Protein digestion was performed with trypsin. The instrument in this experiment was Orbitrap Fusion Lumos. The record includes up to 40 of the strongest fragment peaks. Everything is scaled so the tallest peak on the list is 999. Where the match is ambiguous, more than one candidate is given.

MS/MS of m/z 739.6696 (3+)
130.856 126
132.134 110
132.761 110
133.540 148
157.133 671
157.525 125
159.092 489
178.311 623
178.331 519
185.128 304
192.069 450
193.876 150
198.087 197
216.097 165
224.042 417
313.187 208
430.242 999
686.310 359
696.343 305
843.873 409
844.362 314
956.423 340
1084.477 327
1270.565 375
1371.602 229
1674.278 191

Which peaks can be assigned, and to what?
430.242 [y4], 696.343 [y6], 956.423 [y8], 1084.477 [y9], 1270.565 [y10], 1371.602 [y11], 686.310 [y11(2+)], 843.873 [y13(2+)], 185.128 [b2], 313.187 [b3], 157.133 [a2], 198.087 [internal-QS-H2O], 216.097 [internal-QS], 159.092 [W immonium]

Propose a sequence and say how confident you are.
ALQSMWETWQEMHEPGTR - very high

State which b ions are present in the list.
b2 and b3.

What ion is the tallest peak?
Ion: y4. m/z: 430.242. Corresponds to the last 4 residues (PGTR), charge 1+.